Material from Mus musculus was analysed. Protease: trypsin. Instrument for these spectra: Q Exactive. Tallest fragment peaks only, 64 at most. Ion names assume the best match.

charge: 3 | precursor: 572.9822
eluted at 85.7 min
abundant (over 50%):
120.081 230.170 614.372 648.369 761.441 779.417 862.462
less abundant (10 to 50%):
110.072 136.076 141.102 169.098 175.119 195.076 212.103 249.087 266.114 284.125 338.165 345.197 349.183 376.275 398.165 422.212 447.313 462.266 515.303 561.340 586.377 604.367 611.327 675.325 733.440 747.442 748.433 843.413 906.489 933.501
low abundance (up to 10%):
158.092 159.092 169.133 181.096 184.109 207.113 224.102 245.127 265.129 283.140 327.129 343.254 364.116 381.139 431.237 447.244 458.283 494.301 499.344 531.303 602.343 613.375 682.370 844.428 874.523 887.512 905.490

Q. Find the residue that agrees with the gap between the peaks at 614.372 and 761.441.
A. Gap of 147.069 observed, consistent with residue mass 147.068 for phenylalanine (F).

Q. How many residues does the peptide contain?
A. Residue count: 14.

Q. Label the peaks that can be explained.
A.
120.08 imm(F)
158.09 y1-17
175.12 y1
230.17 whole tag
338.17 y6^2
345.20 b1
422.21 y8^2
431.24 y4
458.28 b2
515.30 b3
586.38 a4
611.33 y6-64
614.37 b4
675.33 y6
733.44 a5
761.44 b5
779.42 y8-64
843.41 y8
874.52 b6

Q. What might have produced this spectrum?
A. [TMT6plex]-DLGVFIPAPM[Oxidation]AQGR (confidence 0.99)

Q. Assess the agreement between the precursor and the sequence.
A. The m/z should be 572.9817 in theory, so the error is +0.9 ppm.